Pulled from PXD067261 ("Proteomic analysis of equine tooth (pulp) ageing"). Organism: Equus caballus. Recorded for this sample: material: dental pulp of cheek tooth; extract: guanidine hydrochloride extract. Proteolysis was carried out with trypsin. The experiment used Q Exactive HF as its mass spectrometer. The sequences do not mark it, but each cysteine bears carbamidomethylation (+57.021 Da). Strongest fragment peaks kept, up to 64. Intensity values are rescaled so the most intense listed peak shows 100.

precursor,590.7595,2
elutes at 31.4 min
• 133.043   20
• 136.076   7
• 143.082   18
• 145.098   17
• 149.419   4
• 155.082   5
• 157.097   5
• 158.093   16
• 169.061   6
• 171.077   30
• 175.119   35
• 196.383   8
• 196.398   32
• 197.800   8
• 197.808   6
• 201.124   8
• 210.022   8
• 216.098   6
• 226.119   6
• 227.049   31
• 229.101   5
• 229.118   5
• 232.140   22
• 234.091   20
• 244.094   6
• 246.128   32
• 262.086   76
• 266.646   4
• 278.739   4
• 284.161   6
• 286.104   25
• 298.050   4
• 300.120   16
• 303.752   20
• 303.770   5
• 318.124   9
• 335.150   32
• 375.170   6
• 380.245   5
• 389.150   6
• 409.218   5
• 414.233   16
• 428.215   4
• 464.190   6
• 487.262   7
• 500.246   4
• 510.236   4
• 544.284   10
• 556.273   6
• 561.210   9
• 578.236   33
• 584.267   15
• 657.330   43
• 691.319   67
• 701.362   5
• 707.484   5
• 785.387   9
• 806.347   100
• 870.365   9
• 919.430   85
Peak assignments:
133.043 → Imm-C(cam)
158.093 → y(1)-NH3
175.119 → y(1)
201.124 → internal-ID-CO
216.098 → internal-NE-CO
229.118 → internal-ID
234.091 → a(2)
244.094 → internal-NE
262.086 → b(2)
318.124 → y(2)-NH3
335.150 → y(2)
375.170 → b(3)
389.150 → internal-CID
464.190 → y(3)
561.210 → y(4)-NH3
578.236 → y(4)
691.319 → y(5)
806.347 → y(6)
919.430 → y(7)
Suggested sequence: TCIDINECR
Confidence: confident, 99%
Competing matches: nothing close
Modified residues: only the fixed ones
Precursor error: +2.7 ppm
Bond coverage: 7 of 8
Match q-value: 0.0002
Protein match: Fibulin-1 (FBLN1, A0A3Q2GXX5)
Location: 398-406
Measured neutral mass: 1179.504 Da